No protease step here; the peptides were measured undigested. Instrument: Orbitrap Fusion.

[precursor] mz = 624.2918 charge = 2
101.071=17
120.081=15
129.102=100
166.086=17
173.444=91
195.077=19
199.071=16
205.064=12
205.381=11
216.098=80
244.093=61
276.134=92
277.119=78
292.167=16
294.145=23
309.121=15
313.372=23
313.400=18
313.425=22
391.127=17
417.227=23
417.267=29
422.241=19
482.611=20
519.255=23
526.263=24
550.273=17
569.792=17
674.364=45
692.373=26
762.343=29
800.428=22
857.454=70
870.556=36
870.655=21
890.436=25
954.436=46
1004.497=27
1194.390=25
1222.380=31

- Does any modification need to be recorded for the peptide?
  Yes. Mods: oxidation on M3.

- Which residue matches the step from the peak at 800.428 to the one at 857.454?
  For a gap of 57.026, the match is glycine (G), with residue mass 57.021.

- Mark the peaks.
  y1 +F at 166.086 | y2 +Q at 294.145 | y3 +K at 422.241 | y6 +SKY at 800.428 | y7 +G at 857.454 | y8 +M(ox) at 1004.497 | b2 +NE at 244.093 | b3 +M(ox) at 391.127 | b8 at 954.436 | y2-H2O at 276.134 | y2-NH3 at 277.119 | b7-CH4SO at 762.343 | b8-CH4SO at 890.436 | a2 at 216.098 | immonium Q at 101.071 | immonium F at 120.081

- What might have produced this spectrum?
  - NEM(ox)GSKYKQF 0.99